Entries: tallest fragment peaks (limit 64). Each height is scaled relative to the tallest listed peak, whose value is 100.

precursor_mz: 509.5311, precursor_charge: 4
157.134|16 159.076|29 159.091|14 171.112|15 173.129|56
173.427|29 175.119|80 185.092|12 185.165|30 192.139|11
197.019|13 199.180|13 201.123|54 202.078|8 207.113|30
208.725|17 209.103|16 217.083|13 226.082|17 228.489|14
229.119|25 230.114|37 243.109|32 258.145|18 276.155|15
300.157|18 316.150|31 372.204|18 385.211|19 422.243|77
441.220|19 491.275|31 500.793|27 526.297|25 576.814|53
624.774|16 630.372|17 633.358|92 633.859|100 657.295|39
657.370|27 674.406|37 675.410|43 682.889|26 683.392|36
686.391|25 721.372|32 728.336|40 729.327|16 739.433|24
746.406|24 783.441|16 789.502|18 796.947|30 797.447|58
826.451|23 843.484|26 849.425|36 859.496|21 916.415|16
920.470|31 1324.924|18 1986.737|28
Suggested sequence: NQTVDLVLTAHPTQSVRR
Estimated confidence: 0.99
Modified residues: none; Formula: C86H147N29O28; Calculated mass: 2034.0970 Da; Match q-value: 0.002; Precursor neutral mass: 2034.095 Da
Annotated peaks:
y11++ iso1: 633.86
y11++: 633.36
y1: 175.12
y7++: 422.24
y14++ iso1: 797.45
y10++: 576.81
y12++ iso1: 683.39
b2: 243.11
internal TVD: 316.15
y14++: 796.95
y12++: 682.89
y7: 843.48
y9++: 526.30
y13++: 739.43
y7-NH3: 826.45
b2-NH3: 226.08

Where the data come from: Proteins were cut into peptides with trypsin. Peptides were fragmented with HCD and the spectra were recorded on Orbitrap Fusion.